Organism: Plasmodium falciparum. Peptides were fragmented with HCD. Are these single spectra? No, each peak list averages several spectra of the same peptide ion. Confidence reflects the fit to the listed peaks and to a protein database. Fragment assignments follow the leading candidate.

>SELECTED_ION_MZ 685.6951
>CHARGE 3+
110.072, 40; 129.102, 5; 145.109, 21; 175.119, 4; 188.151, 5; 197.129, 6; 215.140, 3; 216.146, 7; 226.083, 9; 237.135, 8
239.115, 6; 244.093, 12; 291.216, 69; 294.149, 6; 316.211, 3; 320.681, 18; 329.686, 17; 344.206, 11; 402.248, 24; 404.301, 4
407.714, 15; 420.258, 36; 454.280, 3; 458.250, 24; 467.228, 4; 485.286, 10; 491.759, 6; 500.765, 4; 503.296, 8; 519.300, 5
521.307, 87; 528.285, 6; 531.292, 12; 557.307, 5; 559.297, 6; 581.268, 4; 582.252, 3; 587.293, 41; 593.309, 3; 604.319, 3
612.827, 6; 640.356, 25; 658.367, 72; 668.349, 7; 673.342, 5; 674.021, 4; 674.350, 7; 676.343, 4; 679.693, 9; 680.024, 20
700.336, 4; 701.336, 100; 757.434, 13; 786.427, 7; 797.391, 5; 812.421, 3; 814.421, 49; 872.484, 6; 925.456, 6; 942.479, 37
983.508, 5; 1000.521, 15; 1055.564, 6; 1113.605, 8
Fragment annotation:
ion	m/z
y1 +K(itraq4)	291.216
y2 +E	420.258
y3 +T	521.307
y4 +H	658.367
y4++	329.686
y5 +V	757.434
y7 +EN	1000.521
y7++	500.765
y8 +I	1113.605
y8++	557.307
b1 +(itraq4)-A	216.146
b2 +Q	344.206
b3 +N	458.250
b4 +E	587.293
b5 +N	701.336
b6 +I	814.421
b7 +Q	942.479
b8 +I	1055.564
y2-H2O	402.248
y3-H2O	503.296
y4-H2O	640.356
y4-H2O++	320.681
y7-H2O++	491.759
y9-NH3++	612.827
b6-NH3	797.391
b7-NH3	925.456
a1	188.151
a2	316.211
a4	559.297
a5	673.342
a6	786.427
precursor-H2O+++	679.693
precursor-NH3+++	680.024
int. NE-H2O	226.083
int. VH	237.135
int. HT	239.115
int. NE	244.093
int. VHTE	467.228
imm. H	110.072
intact tag	145.109
Top hit: (itraq4)-AQNENIQIENVHTEK(itraq4)
Match confidence: 99%
Explained intensity: 87%; Bonds covered: 13 of 14; Residues whose order the peaks leave open: E9-N10